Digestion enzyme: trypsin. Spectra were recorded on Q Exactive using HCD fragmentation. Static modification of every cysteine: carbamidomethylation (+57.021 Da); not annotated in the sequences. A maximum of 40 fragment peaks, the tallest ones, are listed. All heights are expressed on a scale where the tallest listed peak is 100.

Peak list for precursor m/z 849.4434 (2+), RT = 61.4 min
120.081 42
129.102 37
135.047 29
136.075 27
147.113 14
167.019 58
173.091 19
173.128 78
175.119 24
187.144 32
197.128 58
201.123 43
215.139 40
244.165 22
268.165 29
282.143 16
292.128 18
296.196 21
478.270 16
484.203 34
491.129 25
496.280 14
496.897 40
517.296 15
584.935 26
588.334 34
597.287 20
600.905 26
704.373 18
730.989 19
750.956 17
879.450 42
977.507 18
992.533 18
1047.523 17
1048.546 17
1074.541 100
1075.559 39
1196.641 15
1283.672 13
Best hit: LTAESGFIYQAGIEAK [secure]
Molecular formula: C77H120N18O25; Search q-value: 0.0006; Observed mass: 1696.872 Da
Peak annotations:
120.081 42 imm. F
129.102 37 y1-18
135.047 29 none
136.075 27 imm. Y
147.113 14 y1
167.019 58 none
173.091 19 none
173.128 78 none
175.119 24 none
187.144 32 a2
197.128 58 b2-18
201.123 43 y2-17
215.139 40 b2
244.165 22 none
268.165 29 b3-18
282.143 16 none
292.128 18 SGF internal
296.196 21 none
478.270 16 none
484.203 34 none
491.129 25 none
496.280 14 none
496.897 40 none
517.296 15 y5
584.935 26 none
588.334 34 y6
597.287 20 none
600.905 26 none
704.373 18 none
730.989 19 none
750.956 17 none
879.450 42 y8
977.507 18 none
992.533 18 y9
1047.523 17 none
1048.546 17 none
1074.541 100 none
1075.559 39 none
1196.641 15 y11
1283.672 13 y12